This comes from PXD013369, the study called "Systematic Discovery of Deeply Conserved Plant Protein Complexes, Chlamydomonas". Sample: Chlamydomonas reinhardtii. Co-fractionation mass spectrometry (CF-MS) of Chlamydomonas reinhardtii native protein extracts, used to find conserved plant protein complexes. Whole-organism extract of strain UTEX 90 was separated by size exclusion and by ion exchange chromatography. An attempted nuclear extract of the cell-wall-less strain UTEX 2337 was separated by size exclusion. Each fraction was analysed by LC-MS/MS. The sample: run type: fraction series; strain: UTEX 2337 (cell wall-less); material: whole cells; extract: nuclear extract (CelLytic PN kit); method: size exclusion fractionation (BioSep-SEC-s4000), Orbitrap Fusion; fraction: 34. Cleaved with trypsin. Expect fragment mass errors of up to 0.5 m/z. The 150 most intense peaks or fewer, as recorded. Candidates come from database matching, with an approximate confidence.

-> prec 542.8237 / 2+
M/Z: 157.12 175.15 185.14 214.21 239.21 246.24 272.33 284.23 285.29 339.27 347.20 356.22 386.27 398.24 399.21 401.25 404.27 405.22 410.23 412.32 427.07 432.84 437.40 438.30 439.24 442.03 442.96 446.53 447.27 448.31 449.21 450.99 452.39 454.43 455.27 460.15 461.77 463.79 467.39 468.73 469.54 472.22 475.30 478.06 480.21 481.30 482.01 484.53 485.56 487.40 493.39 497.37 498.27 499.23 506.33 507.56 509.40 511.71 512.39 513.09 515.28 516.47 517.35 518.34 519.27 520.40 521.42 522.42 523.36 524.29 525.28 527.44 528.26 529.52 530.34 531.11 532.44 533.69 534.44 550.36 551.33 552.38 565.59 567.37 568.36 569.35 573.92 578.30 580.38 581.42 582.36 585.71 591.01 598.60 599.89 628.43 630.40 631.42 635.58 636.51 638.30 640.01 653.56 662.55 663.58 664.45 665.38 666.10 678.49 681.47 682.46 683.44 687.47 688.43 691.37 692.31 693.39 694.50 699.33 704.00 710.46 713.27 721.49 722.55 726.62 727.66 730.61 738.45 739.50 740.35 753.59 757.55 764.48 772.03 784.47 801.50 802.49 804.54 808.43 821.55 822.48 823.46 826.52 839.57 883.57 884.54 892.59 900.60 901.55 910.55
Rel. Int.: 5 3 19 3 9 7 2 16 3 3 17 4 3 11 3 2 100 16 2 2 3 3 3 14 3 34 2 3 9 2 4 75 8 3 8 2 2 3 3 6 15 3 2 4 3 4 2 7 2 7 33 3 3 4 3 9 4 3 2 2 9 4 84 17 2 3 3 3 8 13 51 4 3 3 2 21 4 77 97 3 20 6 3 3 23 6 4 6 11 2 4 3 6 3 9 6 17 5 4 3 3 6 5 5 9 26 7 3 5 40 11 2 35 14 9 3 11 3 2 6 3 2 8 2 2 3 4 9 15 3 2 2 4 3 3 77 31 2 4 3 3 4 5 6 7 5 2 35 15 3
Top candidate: ALVNGILGTAR (confidence 99%)
PTMs: none | Formula: C47H85N15O14 | Precursor error: -6.6 ppm | Cleavages seen: 10 of 10 | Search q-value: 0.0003 | Measured neutral mass: 1083.633 Da
Peak identities:
ion	m/z
y1	175.15
y2	246.24
y3	347.20
y4	404.27
y5	517.35
y6	630.40
y7	687.47
y8	801.50
y9	900.60
y9 2+	450.99
y10 2+	507.56
b2	185.14
b3	284.23
b4	398.24
b5	455.27
b6	568.36
b7	681.47
b8	738.45
b9	839.57
b10	910.55
y4-H2O	386.27
b5-NH3	438.30
b6-H2O	550.36
b6-NH3	551.33
b7-NH3	664.45
b8-NH3	721.49
b9-H2O	821.55
b10-H2O	892.59
prec-H2O 2+	533.69
b4 isotope	399.21
y4 isotope	405.22
b5-NH3 isotope	439.24
y5 isotope	518.34
b6-NH3 isotope	552.38
b6 isotope	569.35
y6 isotope	631.42
b7-NH3 isotope	665.38
b7 isotope	682.46
y7 isotope	688.43
b8-NH3 isotope	722.55
y8 isotope	802.49
y9 isotope	901.55